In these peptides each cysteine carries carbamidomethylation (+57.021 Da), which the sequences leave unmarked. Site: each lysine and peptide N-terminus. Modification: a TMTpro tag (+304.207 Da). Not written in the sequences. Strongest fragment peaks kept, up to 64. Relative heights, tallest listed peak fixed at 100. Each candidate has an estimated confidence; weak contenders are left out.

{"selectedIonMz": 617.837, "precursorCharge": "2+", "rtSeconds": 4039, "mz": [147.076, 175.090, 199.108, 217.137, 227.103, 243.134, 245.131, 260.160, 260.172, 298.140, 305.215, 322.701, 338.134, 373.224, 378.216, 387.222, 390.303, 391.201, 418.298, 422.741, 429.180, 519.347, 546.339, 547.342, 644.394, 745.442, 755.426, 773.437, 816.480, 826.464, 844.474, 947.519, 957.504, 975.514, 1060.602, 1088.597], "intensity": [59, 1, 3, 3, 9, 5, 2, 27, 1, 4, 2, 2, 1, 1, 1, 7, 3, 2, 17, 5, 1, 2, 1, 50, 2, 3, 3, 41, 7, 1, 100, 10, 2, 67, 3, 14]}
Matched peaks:
147.076 y_1 +Q
260.160 y_2 +L
391.201 y_3 +M
418.298 b_1 +I
547.342 b_2 +E
644.394 b_3 +P
773.437 b_4 +E
844.474 b_5 +A
975.514 b_6 +M
1088.597 b_7 +L
243.134 y_2-17
755.426 b_4-18
826.464 b_5-18
957.504 b_6-18
390.303 a_1
519.347 a_2
745.442 a_4
816.480 a_5
947.519 a_6
1060.602 a_7
199.108 int. EP-28
217.137 int. ML-28
227.103 int. EP
245.131 int. ML
298.140 int. PEA
429.180 int. PEAM
305.215 tag ion
Peptide: IEPEAMLQ
Confidence in the match: 99%
Alternatives: nothing close
Molecular formula: C48[13C]7H92N10[15N]2O17S; Matched intensity: 95%; Cleavages seen: 7 of 7; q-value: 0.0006; Taxon: Mus musculus; Measured neutral mass: 1233.659 Da; Order not fixed by the main ion series: none

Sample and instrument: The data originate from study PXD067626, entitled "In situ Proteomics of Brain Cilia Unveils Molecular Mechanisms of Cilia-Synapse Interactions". The sample material stems from Mus musculus. The sample: extract: streptavidin-enriched biotinylated proteins; fraction: fraction 3. Digestion: trypsin. Fragment ions were generated by HCD.